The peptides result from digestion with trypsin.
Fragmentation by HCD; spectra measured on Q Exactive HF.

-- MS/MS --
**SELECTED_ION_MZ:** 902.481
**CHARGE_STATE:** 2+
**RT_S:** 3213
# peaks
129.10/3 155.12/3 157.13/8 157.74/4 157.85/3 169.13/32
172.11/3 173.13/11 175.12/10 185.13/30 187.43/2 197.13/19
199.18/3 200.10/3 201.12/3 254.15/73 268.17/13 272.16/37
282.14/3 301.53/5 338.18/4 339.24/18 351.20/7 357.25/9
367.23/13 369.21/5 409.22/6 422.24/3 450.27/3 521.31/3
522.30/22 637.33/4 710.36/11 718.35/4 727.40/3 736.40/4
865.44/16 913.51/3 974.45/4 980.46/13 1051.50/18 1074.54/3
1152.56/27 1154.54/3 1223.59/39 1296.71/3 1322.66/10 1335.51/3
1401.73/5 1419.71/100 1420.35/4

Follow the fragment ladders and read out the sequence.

Precursor m/z 902.481 at 2+ works out to 1802.947 Da neutral mass.

The y ladder begins at 19.018 (water plus a proton) and is read from the C-terminus:
y1 175.12: +156.10 = R
y2 338.18: +163.06 = Y
y3 409.22: +71.04 = A
y4 522.30: +113.08 = L/I
y5 637.33: +115.03 = D
y6 736.40: +99.07 = V
y7 865.44: +129.04 = E
y8 980.46: +115.02 = D
y9 1051.50: +71.04 = A
y10 1152.56: +101.06 = T
y11 1223.59: +71.03 = A
y12 1322.66: +99.07 = V
y13 1419.71: +97.05 = P
What remains between the final y ion and the whole peptide (MH+)? 384.24 = a gap of unknown composition

b series from the N-terminal end, starting value H+ (1.007):
b2 185.13: +184.12 = possibly A + L/I (order not shown)
b3 272.16: +87.03 = S

Joining the ladders at b 272.16 and y 1419.71: 113.09 = L/I

The steps fix (184.12 Da)SLPVATADEVDLAYR, where a mass stands for residues that they leave open. L stands for leucine or isoleucine, which have the same mass.

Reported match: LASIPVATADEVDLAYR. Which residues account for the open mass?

Gap 184.12 -> LA (184.121)
The peptide's calculated mass is 1802.941 Da.

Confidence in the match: confident
Fragment matches: a2+ 157.13, PV-CO internal 169.13, SI-CO internal 173.13, y1+ 175.12, b2+ 185.13, PV internal 197.13, SI internal 201.12, b3-H2O+ 254.15, PVA internal 268.17, b3+ 272.16, y2+ 338.18, b4-H2O+ 367.23, ASIP internal 369.21, y3+ 409.22, y4+ 522.30, y5+ 637.33, y13++ 710.36, y6+ 736.40, y7+ 865.44, y8+ 980.46, y9+ 1051.50, y10+ 1152.56, y11+ 1223.59, y12+ 1322.66, y13+ 1419.71